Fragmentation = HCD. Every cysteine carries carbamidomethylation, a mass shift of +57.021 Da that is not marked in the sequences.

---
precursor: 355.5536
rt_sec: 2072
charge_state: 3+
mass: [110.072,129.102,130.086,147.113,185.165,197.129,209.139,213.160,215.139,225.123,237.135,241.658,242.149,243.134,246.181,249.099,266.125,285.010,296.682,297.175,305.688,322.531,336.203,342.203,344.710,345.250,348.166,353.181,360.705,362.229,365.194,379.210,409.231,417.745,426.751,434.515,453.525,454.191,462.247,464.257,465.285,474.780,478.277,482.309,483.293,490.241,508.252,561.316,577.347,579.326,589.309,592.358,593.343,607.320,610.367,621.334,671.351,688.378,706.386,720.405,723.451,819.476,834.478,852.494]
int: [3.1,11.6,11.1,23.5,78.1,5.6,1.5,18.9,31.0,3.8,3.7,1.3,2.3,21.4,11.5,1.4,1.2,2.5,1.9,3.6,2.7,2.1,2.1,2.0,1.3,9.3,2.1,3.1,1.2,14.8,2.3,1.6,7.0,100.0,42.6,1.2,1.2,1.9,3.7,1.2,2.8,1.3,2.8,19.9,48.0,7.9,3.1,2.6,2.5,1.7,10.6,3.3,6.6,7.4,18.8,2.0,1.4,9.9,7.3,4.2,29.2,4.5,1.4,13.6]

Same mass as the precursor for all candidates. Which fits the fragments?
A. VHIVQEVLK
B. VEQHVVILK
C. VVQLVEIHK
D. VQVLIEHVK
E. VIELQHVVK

E: VIELQHVVK. The counts of b and y ions that match are 5 for A, 2 for B, 2 for C, 4 for D and 17 for E.

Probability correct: 99%
Peak assignments:
ion	m/z
y_1 +K	147.113
y_2 +V	246.181
y_3 +V	345.250
y_4 +H	482.309
y_4++	241.658
y_5 +Q	610.367
y_5++	305.688
y_6 +L	723.451
y_6++	362.229
y_7 +E	852.494
y_7++	426.751
y_8++ +I	483.293
y_8+++	322.531
b_2 +VI	213.160
b_3 +E	342.203
b_6 +LQH	720.405
b_6++	360.705
b_7 +V	819.476
y_1-H2O	129.102
y_1-NH3	130.086
y_4-NH3	465.285
y_5-NH3	593.343
y_5-NH3++	297.175
y_7-H2O	834.478
y_7-H2O++	417.745
y_8-NH3++	474.780
a_2	185.165
int(HV-CO)	209.139
int(IE-CO)	215.139
int(IE-H2O)	225.123
int(HV)	237.135
int(LQ)	242.149
int(IE)	243.134
int(QH)	266.125
int(HVV)	336.203
int(QHV)	365.194
int(LQH)	379.210
int(LQHV)	478.277
int(ELQH)	508.252
Imm-H	110.072